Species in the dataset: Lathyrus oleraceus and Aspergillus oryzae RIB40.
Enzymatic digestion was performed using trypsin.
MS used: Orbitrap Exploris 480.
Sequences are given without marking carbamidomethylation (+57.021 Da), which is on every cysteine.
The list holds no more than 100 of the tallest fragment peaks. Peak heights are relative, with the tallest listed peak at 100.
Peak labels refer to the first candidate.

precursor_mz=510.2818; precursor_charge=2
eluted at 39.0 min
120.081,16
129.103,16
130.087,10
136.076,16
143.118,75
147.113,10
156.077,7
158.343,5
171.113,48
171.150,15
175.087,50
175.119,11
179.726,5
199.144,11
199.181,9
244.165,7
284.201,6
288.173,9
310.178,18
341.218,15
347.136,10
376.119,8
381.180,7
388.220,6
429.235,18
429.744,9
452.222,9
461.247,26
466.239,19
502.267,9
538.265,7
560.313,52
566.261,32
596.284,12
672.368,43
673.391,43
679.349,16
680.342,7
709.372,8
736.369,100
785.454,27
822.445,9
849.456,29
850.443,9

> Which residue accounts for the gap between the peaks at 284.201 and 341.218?
The peaks are 57.017 apart, matching glycine (G) with residue mass 57.021.

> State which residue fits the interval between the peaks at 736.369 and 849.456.
The spacing of 113.087 matches leucine or isoleucine (L/I), whose residue mass is 113.084.

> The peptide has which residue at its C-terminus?
K (lysine).

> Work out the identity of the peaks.
y1 +K: 147.113
y3 +M[Oxidation]S: 381.180
y4 +A: 452.222
y5 +N: 566.261
y6 +I: 679.349
y7 +G: 736.369
y8 +I: 849.456
b2 +GI: 171.113
b3 +I: 284.201
b4 +G: 341.218
y1-H2O: 129.103
y1-NH3: 130.087
y4-CH4SO: 388.220
y5-CH4SO: 502.267
y7-CH4SO: 672.368
y8-CH4SO: 785.454
a2: 143.118

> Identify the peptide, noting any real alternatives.
GIIGINAM[Oxidation]SK
Conf.: secure

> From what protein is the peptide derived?
DNA, SC003 (AO090003000638, Q2UKW9, Aspergillus oryzae), residues 581 to 590.

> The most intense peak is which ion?
Peak at m/z 736.369, assigned y7: the last 7 residues (GINAMSK), charge 1+.

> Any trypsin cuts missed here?
Count: 0.